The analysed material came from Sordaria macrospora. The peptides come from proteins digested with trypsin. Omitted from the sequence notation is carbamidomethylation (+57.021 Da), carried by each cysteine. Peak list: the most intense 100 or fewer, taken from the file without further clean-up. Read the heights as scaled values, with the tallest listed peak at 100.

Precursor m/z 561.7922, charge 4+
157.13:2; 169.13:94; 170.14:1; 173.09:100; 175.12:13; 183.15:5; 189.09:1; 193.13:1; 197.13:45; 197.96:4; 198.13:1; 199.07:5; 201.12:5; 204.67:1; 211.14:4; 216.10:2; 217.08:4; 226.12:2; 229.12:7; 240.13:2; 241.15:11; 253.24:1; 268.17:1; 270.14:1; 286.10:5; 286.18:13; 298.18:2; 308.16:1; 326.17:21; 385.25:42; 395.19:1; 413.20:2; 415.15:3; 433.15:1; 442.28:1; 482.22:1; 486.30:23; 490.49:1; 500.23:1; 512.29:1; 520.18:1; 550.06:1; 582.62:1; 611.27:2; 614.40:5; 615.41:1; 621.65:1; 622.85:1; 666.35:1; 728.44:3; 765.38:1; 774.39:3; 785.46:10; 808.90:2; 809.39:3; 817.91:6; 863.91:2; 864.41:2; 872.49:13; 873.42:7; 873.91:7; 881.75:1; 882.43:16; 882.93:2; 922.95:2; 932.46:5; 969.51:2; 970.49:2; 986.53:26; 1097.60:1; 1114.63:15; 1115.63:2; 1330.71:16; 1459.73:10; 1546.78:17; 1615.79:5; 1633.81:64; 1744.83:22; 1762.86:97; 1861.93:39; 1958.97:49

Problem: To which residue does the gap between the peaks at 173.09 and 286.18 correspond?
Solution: That is a gap of 113.09, so it matches leucine or isoleucine (L/I) (residue mass 113.08).

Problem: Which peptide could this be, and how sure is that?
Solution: TALPVESSESEKNSGNKTPIR (99%)

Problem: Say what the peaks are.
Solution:
b(2) 173.09
y(16) 1762.86
internal PV-CO 169.13
y(15) 1633.81
y(18) 1958.97
internal PV 197.13
y(3) 385.25
y(17) 1861.93
y(9) 986.53
y(4) 486.30
y(16)-H2O 1744.83
internal PVE 326.17
y(14) 1546.78
y(12) 1330.71
y(10) 1114.63
y(1) 175.12
y(8) 872.49
b(3) 286.18
y(13) 1459.73
y(7) 785.46
internal VE 229.12
y(16)-NH3++ 873.42
internal ES-H2O 199.07
y(5) 614.40
internal VE-CO 201.12
y(15)-H2O 1615.79
internal LP-CO 183.15
internal LP 211.14
internal ES 217.08
y(6) 728.44
y(17)-NH3++ 922.95
internal PVES 413.20
y(9)-NH3 969.51
y(10) 13C 1115.63
y(15)-NH3++ 808.90
internal PVE-H2O 308.16
y(14)-NH3++ 765.38
y(10)-NH3 1097.60
internal PVESS 500.23
internal ES-CO 189.09
b(3)-H2O 268.17
internal ESSE 433.15
y(3)++ 193.13
internal PV 13C 198.13
internal PV-CO 13C 170.14

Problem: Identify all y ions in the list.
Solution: y1, y3, y4, y5, y6, y7, y8, y9, y10, y12, y13, y14, y15, y16, y17 and y18.

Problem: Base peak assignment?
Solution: The identity of the m/z 173.09 peak is b(2): the first 2 residues (TA), charge 1+.